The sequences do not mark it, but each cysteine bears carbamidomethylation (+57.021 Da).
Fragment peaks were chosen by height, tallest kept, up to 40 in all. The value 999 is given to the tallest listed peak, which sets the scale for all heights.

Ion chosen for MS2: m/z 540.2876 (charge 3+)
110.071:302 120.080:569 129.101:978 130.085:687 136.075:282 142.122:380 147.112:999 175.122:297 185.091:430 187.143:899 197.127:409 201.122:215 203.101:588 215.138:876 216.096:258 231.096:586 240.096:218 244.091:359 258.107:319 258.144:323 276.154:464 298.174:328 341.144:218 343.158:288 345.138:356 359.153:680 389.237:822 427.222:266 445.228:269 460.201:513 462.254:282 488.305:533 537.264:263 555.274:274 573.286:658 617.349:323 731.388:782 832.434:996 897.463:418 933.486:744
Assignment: ITTEQITTNEVLEK
ID confidence: secure, 99%
PTMs: none
Error: -3.2 ppm
Bonds covered: 11 of 13
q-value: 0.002
Residues whose order the peaks leave open: I1-T2, T3-E4
Labelled peaks: 147.112 y1, 276.154 y2, 389.237 y3, 488.305 y4, 617.349 y5, 731.388 y6, 832.434 y7, 933.486 y8, 215.138 b2, 445.228 b4, 573.286 b5, 129.101 y1-H2O, 130.085 y1-NH3, 258.144 y2-H2O, 197.127 b2-H2O, 298.174 b3-H2O, 427.222 b4-H2O, 555.274 b5-H2O, 187.143 a2, 185.091 TT-H2O internal, 203.101 TT internal, 216.096 TN internal, 231.096 TE internal, 240.096 EQ-H2O internal, 244.091 NE internal, 258.107 EQ internal, 341.144 TEQ-H2O internal, 343.158 NEV internal, 345.138 TNE internal, 359.153 TEQ internal, 460.201 TTEQ internal

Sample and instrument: Proteolytic enzyme: trypsin. How were the spectra acquired? On Orbitrap Exploris 480, using HCD.